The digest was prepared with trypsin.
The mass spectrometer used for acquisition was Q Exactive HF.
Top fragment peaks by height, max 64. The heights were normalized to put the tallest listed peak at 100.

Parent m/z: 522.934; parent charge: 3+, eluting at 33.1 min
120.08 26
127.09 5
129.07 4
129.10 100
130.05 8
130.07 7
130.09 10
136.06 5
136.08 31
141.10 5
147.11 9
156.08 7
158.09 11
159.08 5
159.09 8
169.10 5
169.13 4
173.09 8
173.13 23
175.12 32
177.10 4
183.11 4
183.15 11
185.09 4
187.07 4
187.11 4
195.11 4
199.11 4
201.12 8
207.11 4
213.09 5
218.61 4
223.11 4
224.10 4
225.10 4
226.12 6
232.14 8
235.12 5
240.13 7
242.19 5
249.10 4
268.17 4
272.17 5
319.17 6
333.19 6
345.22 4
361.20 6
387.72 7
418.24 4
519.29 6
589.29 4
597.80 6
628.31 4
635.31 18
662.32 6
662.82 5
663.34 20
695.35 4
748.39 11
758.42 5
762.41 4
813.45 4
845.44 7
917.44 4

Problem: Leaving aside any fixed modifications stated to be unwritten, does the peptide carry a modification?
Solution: The answer is no.

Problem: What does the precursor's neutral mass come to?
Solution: 1565.780 Da = 3 × (m/z − 1.00728).

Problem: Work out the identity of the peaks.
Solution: y1 175.12; y2 232.14; y3 319.17; y4 418.24; y5 519.29; y7 663.34; y8 762.41; y1-NH3 158.09; immonium F 120.08

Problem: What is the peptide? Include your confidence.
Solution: VNNKDSFVGSTVSGR
ID confidence: 99%

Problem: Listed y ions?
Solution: y1, y2, y3, y4, y5, y7 and y8.

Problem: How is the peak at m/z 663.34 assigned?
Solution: Identity of m/z 663.34: y7 - the last 7 residues (GSTVSGR), charge 1+.

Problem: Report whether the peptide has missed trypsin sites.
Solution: The count is 1, after K4.

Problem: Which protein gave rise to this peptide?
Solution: Phosphoglucomutase (Aud_003472, A0A8E0QQH4, Aspergillus udagawae), residues 446 to 460; number of other genes with the same peptide: 2.